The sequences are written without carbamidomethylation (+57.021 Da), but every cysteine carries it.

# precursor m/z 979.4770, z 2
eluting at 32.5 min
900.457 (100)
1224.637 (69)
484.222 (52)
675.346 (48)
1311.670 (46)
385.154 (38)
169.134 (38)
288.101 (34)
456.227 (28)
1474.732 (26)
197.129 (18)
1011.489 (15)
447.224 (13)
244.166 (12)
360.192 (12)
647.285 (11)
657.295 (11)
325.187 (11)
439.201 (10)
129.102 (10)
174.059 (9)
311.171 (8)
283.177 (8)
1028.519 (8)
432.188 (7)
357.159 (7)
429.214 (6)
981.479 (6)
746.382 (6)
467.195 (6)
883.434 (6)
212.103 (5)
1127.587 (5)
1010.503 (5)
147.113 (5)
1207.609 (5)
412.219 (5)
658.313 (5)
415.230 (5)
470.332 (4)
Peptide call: [Acetyl]-MNPVYSPVQPGAPYGNPK, 99%
Mods: acetylation on the N-terminus; Formula: C89H132N22O26S; Calculated monoisotopic mass: 1956.9404 Da; Precursor error: -0.5 ppm; Intensity explained: 93%; Cleavages seen: 14 of 17; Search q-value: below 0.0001; Protein match: Protein FAM168A (FAM168A, Q92567); Observed mass: 1956.939 Da
Annotation:
900.457 (100) y9
1224.637 (69) y12
484.222 (52) b4
675.346 (48) y6
1311.670 (46) y13
385.154 (38) b3
169.134 (38) internal PV-CO
288.101 (34) b2
456.227 (28) a4
1474.732 (26) y14
197.129 (18) internal PV
1011.489 (15) y10-NH3
447.224 (13) internal PVYS
244.166 (12) y2
360.192 (12) internal PVY
647.285 (11) b5
657.295 (11) unknown
325.187 (11) internal PVQ
439.201 (10) unknown
129.102 (10) y1-H2O
174.059 (9) b1
311.171 (8) internal NPV
283.177 (8) unknown
1028.519 (8) y10
432.188 (7) internal PYGN
357.159 (7) a3
429.214 (6) unknown
981.479 (6) unknown
746.382 (6) y7
467.195 (6) b4-NH3
883.434 (6) y9-NH3
212.103 (5) internal NP
1127.587 (5) y11
1010.503 (5) unknown
147.113 (5) y1
1207.609 (5) y12-NH3
412.219 (5) internal SPVQ
658.313 (5) y6-NH3
415.230 (5) y4
470.332 (4) unknown

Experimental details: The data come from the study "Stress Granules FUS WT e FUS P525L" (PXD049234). The biological source of the sample is Homo sapiens. The sample: material: stress granule immunoprecipitate; genotype: FUS P525L; treatment: anti-GFP pull-down (GFP-G3BP1); stress: sodium arsenite 0.5 mM. Protein cleavage by trypsin. Run on Orbitrap Exploris 480, fragmented with HCD.